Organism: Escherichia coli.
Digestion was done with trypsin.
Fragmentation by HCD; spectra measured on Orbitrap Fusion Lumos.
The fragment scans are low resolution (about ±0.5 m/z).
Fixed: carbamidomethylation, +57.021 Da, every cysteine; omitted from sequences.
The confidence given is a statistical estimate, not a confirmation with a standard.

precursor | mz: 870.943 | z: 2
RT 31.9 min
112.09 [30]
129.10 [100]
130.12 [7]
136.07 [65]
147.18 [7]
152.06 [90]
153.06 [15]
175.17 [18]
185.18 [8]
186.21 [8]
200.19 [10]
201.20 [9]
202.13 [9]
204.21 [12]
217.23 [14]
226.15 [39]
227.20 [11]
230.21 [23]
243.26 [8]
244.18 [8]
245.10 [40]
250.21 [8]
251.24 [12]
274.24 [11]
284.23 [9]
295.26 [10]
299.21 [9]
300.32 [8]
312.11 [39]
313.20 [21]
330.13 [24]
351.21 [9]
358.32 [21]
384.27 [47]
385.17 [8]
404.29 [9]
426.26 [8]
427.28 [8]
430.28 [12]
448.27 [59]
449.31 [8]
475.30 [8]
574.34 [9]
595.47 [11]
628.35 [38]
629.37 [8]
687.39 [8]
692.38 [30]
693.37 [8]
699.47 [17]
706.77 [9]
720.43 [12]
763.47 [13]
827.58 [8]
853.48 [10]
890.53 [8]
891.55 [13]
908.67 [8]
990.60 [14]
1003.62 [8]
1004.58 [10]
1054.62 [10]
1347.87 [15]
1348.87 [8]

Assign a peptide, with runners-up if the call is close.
{"SNKPFIYQAPFPM[+15.9949]GK": "99%"}

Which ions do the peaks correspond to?
129.10 = y1-H2O | 136.07 = immonium Y | 147.18 = y1 | 185.18 = b2-NH3 | 204.21 = y2 | 312.11 = b3-H2O | 330.13 = b3 | 351.21 = y3 | 430.28 = y4-H2O | 448.27 = y4 | 449.31 = y4 M+1 | 574.34 = b5 | 595.47 = y5 | 687.39 = b6 | 692.38 = y6 | 693.37 = y6 M+1 | 706.77 = y12++ | 763.47 = y7 | 827.58 = y14++ | 891.55 = y8 | 1054.62 = y9

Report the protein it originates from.
Fumarate hydratase class I, anaerobic (fumB, P14407), residues 2 to 16.

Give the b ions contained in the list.
b3, b5 and b6.

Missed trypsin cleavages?
It has none.